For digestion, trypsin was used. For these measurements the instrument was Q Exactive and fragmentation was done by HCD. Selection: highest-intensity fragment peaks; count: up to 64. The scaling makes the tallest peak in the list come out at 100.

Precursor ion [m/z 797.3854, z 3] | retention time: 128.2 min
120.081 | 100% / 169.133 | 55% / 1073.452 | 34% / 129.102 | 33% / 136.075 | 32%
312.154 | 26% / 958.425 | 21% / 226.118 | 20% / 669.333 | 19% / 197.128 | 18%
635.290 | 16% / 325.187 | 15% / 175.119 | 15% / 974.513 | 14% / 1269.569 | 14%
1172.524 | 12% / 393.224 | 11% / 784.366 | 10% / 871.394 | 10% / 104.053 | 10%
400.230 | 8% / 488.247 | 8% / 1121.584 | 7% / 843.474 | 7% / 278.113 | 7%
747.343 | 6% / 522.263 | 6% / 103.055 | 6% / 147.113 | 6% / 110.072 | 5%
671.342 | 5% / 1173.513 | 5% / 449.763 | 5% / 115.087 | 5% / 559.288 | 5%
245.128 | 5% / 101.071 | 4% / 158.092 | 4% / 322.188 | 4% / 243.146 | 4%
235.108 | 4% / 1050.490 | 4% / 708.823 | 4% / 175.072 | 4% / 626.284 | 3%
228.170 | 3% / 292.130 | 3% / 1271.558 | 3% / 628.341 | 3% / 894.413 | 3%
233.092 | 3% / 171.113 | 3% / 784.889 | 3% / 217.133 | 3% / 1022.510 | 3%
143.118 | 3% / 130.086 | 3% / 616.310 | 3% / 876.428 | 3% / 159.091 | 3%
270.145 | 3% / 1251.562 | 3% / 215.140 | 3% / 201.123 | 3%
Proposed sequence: VKPQVYAGMFPVDSSDFEAFR
Probability correct: 0.99
Lower-ranked matches: none
Calculated mass: 2389.1413 Da; Precursor neutral mass: 2389.134 Da
Fragment matches:
120.081 | 100% <imm F> / 169.133 | 55% <internal-PV-CO> / 1073.452 | 34% <y(9)> / 129.102 | 33% <unassigned> / 136.075 | 32% <imm Y>
312.154 | 26% <internal-PVD> / 958.425 | 21% <y(8)> / 226.118 | 20% <internal-PQ> / 669.333 | 19% <y(5)> / 197.128 | 18% <internal-PV>
635.290 | 16% <y(11)^2+> / 325.187 | 15% <internal-PQV> / 175.119 | 15% <y(1)> / 974.513 | 14% <b(9)> / 1269.569 | 14% <y(11)>
1172.524 | 12% <y(10)> / 393.224 | 11% <y(3)> / 784.366 | 10% <y(6)> / 871.394 | 10% <y(7)> / 104.053 | 10% <imm M>
400.230 | 8% <unassigned> / 488.247 | 8% <internal-PQVY> / 1121.584 | 7% <b(10)> / 843.474 | 7% <b(8)> / 278.113 | 7% <unassigned>
747.343 | 6% <unassigned> / 522.263 | 6% <y(4)> / 103.055 | 6% <unassigned> / 147.113 | 6% <unassigned> / 110.072 | 5% <unassigned>
671.342 | 5% <unassigned> / 1173.513 | 5% <unassigned> / 449.763 | 5% <unassigned> / 115.087 | 5% <unassigned> / 559.288 | 5% <internal-PQVYA>
245.128 | 5% <internal-FP> / 101.071 | 4% <imm Q> / 158.092 | 4% <y(1)-NH3> / 322.188 | 4% <y(2)> / 243.146 | 4% <unassigned>
235.108 | 4% <internal-YA> / 1050.490 | 4% <unassigned> / 708.823 | 4% <y(12)^2+> / 175.072 | 4% <internal-SS> / 626.284 | 3% <y(11)-H2O^2+>
228.170 | 3% <b(2)> / 292.130 | 3% <internal-YAG> / 1271.558 | 3% <unassigned> / 628.341 | 3% <unassigned> / 894.413 | 3% <unassigned>
233.092 | 3% <unassigned> / 171.113 | 3% <unassigned> / 784.889 | 3% <unassigned> / 217.133 | 3% <internal-FP-CO> / 1022.510 | 3% <unassigned>
143.118 | 3% <unassigned> / 130.086 | 3% <unassigned> / 616.310 | 3% <internal-PQVYAG> / 876.428 | 3% <unassigned> / 159.091 | 3% <unassigned>
270.145 | 3% <unassigned> / 1251.562 | 3% <y(11)-H2O> / 215.140 | 3% <unassigned> / 201.123 | 3% <unassigned>